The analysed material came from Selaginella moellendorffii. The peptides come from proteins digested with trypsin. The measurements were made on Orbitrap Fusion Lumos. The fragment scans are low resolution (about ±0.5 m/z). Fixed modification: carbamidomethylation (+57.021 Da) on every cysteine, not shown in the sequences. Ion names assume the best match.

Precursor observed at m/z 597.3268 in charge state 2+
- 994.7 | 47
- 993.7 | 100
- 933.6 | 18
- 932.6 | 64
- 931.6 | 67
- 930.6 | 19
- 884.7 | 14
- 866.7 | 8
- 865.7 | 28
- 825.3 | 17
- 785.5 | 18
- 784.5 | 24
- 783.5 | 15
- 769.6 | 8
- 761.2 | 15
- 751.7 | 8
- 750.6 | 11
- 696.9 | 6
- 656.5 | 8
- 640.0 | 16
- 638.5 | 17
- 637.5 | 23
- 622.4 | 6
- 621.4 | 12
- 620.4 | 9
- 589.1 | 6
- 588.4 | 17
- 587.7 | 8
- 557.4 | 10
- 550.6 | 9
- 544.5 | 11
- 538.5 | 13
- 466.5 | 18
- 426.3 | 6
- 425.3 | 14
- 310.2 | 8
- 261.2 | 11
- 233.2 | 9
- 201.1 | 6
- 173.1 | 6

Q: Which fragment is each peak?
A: 425.3 (y3), 538.5 (y4), 637.5 (y5), 750.6 (y6), 865.7 (y7), 993.7 (y9), 201.1 (b2), 557.4 (b6), 656.5 (b7), 769.6 (b8), 884.7 (b9), 588.4 (precursor-H2O++), 994.7 (y9 iso1)

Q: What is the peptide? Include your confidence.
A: SLGADIVIDYK
Confidence: near certain
Not ruled out: -

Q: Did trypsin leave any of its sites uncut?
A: Count: 0.

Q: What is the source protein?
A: Enoyl reductase (ER) domain-containing protein (SELMODRAFT_76590, D8QS05), residues 204 to 214; it is shared, with other genes numbering 1.

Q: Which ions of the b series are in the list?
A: b2, b6, b7, b8 and b9.